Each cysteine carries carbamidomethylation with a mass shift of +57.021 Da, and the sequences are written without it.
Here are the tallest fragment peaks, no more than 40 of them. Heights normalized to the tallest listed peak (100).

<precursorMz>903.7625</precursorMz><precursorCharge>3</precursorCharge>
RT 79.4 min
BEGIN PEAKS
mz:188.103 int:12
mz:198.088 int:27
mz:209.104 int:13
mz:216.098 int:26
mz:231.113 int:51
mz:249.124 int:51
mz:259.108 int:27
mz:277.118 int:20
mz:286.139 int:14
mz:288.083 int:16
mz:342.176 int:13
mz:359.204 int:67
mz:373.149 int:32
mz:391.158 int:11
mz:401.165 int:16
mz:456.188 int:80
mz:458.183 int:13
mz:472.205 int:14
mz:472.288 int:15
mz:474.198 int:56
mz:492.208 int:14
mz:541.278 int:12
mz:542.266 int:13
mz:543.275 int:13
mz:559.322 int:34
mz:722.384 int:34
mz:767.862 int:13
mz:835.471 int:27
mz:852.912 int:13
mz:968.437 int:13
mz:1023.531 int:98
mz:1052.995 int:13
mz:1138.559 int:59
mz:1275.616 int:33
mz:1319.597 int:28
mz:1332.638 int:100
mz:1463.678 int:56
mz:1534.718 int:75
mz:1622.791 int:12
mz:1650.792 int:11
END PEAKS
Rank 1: EFNTIAVDDGIAMGHDGMLYSLPSR
Probability: 0.99
Modifications: none
Calculated mass: 2708.2574 Da
Precursor error: +3.0 ppm
Cleavages seen: 16 of 24
Protein match: Dihydroxy-acid dehydratase (ilvD, N0B089)
Position in protein: 73-97
Neutral mass: 2708.266 Da
Residues the ladder does not order: E1-F2, A6-D9, G10-I11, G17-M18, P23-R25
Identified fragments:
  1332.638 y12
  1023.531 y9
  1534.718 y14
  359.204 y3
  1138.559 y10
  474.198 b4-H2O
  1463.678 y13
  249.124 a2
  722.384 y6
  559.322 y5
  1275.616 y11
  373.149 b3-H2O
  198.088 internal-NT-H2O
  259.108 b2-H2O
  835.471 y7
  216.098 internal-NT
  277.118 b2
  288.083 internal-DDG
  401.165 internal-AVDD
  472.288 y4
  286.139 internal-AVD
  492.208 b4
  1052.995 y20++
  342.176 y3-NH3
  852.912 y16++
  767.862 y14++
  188.103 internal-NT-CO
  391.158 b3

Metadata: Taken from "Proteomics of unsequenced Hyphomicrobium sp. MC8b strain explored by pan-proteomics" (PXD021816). Sample organism: Hyphomicrobium sp. MC8b. Sample details: strain: MC8b; material: cells; medium: mineral minimal medium; time: exponential phase; genome: PRJEB40967. Protease for the digest: trypsin. Spectra were acquired on Q Exactive HF.